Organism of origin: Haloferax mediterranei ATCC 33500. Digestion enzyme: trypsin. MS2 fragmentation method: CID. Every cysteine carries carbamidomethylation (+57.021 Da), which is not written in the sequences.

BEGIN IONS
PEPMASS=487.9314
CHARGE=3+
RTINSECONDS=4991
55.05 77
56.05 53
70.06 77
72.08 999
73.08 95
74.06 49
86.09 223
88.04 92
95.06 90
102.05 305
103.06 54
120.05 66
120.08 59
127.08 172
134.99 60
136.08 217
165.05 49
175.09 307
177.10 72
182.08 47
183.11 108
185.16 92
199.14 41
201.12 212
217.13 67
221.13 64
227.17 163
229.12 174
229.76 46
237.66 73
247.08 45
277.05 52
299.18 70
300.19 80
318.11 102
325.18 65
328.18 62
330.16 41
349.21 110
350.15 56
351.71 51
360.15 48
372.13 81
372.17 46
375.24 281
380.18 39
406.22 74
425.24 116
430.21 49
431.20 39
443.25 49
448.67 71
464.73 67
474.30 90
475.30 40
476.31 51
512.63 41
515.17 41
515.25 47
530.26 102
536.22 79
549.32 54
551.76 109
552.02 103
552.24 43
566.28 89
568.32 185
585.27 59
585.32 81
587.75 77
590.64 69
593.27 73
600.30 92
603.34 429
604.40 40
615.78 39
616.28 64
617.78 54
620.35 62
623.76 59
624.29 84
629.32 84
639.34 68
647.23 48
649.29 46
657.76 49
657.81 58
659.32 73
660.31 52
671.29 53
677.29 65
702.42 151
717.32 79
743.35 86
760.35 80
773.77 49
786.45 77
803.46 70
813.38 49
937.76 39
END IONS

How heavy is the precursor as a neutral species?
The calculation (m/z − 1.00728) × 3 returns 1460.772 Da.

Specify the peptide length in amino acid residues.
13 residues long.

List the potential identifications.
AMDLVETVEVTVR (90%)

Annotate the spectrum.
ion	m/z
Imm-V	72.08
Imm-V M+1	73.08
Imm-T	74.06
Imm-L/I	86.09
Imm-D	88.04
a2	175.09
int(VTV)	300.19
b3	318.11
y6(2+)	351.71
y3	375.24
b4	431.20
int(LVET)	443.25
y4	474.30
b5	530.26
y5-H2O	585.32
y5	603.34
y6	702.42
b7	760.35
y7	803.46